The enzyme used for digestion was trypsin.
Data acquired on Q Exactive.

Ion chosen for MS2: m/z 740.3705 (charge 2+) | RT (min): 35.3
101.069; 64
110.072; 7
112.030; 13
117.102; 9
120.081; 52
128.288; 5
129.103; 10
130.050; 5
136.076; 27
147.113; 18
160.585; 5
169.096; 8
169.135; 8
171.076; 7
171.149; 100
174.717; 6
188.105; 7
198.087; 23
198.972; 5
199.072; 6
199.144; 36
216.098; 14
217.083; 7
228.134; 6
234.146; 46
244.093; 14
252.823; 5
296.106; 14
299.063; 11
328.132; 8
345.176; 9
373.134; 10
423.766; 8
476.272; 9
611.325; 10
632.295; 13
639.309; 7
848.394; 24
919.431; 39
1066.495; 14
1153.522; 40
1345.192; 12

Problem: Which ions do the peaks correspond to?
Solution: 101.069 imm. Q; 120.081 imm. F; 129.103 y1-H2O; 147.113 y1; 171.149 a2; 198.087 internal-QS-H2O; 199.072 internal-ES-H2O; 199.144 b2; 216.098 internal-QS; 217.083 internal-ES; 228.134 internal-VQ; 234.146 y2; 244.093 internal-NE; 345.176 y3-H2O; 373.134 internal-NEE; 476.272 y4; 632.295 y11-H2O(2+); 848.394 y7; 919.431 y8; 1066.495 y9; 1153.522 y10

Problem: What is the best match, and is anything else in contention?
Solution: VVQSFANEELESK
Est. probability: 0.99
Alternatives: none close

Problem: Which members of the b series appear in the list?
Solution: b2.

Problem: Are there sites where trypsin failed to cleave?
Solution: The peptide contains none.

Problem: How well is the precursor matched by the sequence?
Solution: m/z (calc) = 740.3699; error = +0.8 ppm.

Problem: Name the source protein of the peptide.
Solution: ABC transporter ATP-binding protein/permease (TPE_2324, S6A1M6, Treponema pedis), residues 218 to 230.